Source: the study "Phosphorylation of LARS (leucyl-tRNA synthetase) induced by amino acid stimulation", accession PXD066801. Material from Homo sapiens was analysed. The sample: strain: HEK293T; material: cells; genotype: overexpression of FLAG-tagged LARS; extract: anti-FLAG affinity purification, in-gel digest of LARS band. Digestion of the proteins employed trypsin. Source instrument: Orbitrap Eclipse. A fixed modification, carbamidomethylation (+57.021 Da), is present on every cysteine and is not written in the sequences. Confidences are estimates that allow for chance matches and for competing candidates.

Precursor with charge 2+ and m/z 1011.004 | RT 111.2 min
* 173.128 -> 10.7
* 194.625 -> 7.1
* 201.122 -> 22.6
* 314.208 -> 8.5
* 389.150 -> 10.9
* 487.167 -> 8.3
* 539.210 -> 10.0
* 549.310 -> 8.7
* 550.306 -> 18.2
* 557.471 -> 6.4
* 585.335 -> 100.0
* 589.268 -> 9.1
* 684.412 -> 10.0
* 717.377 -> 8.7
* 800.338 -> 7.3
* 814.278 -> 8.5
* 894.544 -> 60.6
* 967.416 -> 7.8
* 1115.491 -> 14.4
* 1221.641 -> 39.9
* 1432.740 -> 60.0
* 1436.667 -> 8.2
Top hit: SLLCDPNPDDPLVPEIAR
Est. probability: 90%
Alternative assignments: nothing close
Modified residues: only the fixed ones
Molecular formula: C87H141N23O30S
Calculated monoisotopic mass: 2019.9935 Da
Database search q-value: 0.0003
Precursor neutral mass: 2019.993 Da
Residues whose order the peaks leave open: S1-L2, C4-D5, P6-N7, P8-D10, P11-L12, P14-R18
Annotation:
* 585.34 = y5
* 684.41 = y6
* 894.54 = y8
* 1221.64 = y11
* 1432.74 = y13
* 201.12 = b2
* 314.21 = b3
* 589.27 = b5
* 1436.67 = b13
* 173.13 = a2
* 389.15 = internal LCD
* 539.21 = internal PNPDD